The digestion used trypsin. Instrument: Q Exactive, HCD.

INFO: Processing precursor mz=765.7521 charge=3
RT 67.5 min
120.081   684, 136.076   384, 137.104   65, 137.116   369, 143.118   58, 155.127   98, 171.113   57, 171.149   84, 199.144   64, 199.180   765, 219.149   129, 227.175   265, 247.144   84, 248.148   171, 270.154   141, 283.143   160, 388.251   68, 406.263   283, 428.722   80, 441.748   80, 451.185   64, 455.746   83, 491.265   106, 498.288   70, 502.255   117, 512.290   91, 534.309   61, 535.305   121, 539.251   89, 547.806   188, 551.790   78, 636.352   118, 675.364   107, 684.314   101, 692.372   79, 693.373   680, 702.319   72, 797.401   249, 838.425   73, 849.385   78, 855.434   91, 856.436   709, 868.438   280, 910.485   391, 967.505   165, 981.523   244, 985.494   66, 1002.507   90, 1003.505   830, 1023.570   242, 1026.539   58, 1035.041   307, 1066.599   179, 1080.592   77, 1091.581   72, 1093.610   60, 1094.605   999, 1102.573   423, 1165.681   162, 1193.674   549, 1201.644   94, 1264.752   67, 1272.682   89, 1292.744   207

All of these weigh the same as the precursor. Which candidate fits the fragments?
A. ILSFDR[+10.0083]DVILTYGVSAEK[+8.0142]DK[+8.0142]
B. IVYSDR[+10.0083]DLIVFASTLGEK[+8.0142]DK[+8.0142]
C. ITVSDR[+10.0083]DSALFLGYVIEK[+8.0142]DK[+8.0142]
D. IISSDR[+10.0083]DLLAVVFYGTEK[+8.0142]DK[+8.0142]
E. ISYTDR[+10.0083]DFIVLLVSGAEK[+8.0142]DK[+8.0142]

Choice D, IISSDR[+10.0083]DLLAVVFYGTEK[+8.0142]DK[+8.0142]. b and y ions matched in the spectrum: 8 for A, 5 for B, 7 for C, 26 for D and 5 for E.

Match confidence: confident, 99%
Annotation: 1094.605 [b10] | 1003.505 [y8] | 199.180 [a2] | 856.436 [y7] | 120.081 [immonium F] | 693.373 [y6] | 1193.674 [b11] | 1102.573 [y9] | 910.485 [b8] | 136.076 [immonium Y] | 137.116 [y1-H2O] | 1035.041 [y18^2+] | 406.263 [y3] | 227.175 [b2] | 797.401 [b7] | 1023.570 [b9] | 1292.744 [b12] | 547.806 [b10^2+] | 1165.681 [a11] | 270.154 [y2] | 219.149 [VF-CO internal] | 535.305 [y4] | 636.352 [y5] | 502.255 [y8^2+] | 675.364 [y6-H2O] | 155.127 [y1] | 1201.644 [y10] | 512.290 [b9^2+] | 1272.682 [y11] | 171.149 [VV-CO internal] | 247.144 [VF internal] | 455.746 [b8^2+] | 428.722 [y7^2+] | 551.790 [y9^2+] | 838.425 [y7-H2O] | 1091.581 [y19^2+] | 388.251 [y3-H2O] | 1264.752 [a12] | 985.494 [y8-H2O] | 451.185 [YGTE internal] | 199.144 [VV internal] | 143.118 [AV-CO internal] | 171.113 [AV internal]